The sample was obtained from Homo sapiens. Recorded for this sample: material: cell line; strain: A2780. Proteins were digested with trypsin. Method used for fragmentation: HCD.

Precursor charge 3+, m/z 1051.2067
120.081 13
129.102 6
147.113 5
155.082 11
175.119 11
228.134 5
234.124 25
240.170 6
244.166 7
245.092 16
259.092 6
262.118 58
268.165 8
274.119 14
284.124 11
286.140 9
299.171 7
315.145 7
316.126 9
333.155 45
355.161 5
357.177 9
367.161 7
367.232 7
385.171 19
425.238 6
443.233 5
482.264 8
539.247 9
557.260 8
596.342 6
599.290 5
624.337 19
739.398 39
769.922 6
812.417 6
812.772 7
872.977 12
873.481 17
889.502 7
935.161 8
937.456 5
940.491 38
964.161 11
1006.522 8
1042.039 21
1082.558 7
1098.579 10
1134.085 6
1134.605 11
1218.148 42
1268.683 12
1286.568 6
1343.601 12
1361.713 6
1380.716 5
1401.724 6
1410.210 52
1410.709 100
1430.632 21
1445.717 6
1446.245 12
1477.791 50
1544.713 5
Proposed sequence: NFAPGETPAAIANSSGQPYQPLREVLPGNR
Probability: 90%
Competing matches: none
Modifications: none
Calculated mass: 3150.5847 Da
Share of listed intensity explained: 61%
Cleavages seen: 12 of 29
Protein's organism: Homo sapiens
Order not fixed by the main ion series: N1-F2, G5-E6, P8-A9, N13-Q17, P18-L26, P27-N29
Peak assignments:
120.081: Imm-F
155.082: int(PG)
175.119: y1
234.124: a2
245.092: b2-NH3
262.118: b2
268.165: int(LPG)
284.124: int(PGE)
299.171: int(IAN)
315.145: b3-H2O
316.126: b3-NH3
333.155: b3
355.161: int(APGE)
367.232: int(VLPG)
385.171: int(PGET)
443.233: y4
769.922: y13 2+
940.491: y17-H2O 2+
964.161: y28 3+
1006.522: y18 2+
1042.039: y19 2+
1098.579: y20 2+
1134.085: y21 2+
1218.148: y23 2+
1268.683: y24 2+
1361.713: y26 2+
1401.724: y27-NH3 2+
1410.210: y27 2+
1410.709: y27 2+ M+1
1445.717: y28 2+